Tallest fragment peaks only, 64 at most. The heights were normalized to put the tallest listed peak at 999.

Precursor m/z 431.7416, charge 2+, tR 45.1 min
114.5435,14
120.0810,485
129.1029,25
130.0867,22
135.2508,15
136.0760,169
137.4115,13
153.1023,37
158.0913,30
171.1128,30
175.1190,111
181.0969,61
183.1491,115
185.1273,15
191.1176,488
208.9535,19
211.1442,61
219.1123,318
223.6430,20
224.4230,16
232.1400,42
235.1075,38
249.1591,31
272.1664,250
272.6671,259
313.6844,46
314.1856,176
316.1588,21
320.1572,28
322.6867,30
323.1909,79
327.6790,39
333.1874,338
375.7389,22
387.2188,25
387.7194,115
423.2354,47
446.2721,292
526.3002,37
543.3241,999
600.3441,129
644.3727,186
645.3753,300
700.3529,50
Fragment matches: y1 (175.1190), y2 (232.1400), y3 (333.1874), y4 (446.2721), y4^2+ (223.6430), y5 (543.3241), y5^2+ (272.1664), y6 (644.3727), y6^2+ (322.6867), b2 (219.1123), b3 (320.1572), y1-17 (158.0913), y3-17 (316.1588), y5-17 (526.3002), y6-18^2+ (313.6844), y7-18^2+ (387.2188), a2 (191.1176), int(PI-28) (183.1491), int(PI) (211.1442), imm F (120.0810)
Ranked matches:
1. AFTPITGR 99%
Precursor mass error: -2.6 ppm
Explained intensity: 69%
Bonds covered: 6 of 7
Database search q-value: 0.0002
Observed mass: 861.469 Da
Order not shown by the fragments: A1-F2

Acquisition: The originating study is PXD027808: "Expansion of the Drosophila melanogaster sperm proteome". The sample is from Drosophila melanogaster. The sample: strain: w1118; material: sperm from seminal vesicles; time: 7 days old; medium: cornmeal medium. The proteins had been digested by trypsin. The instrument was Q Exactive.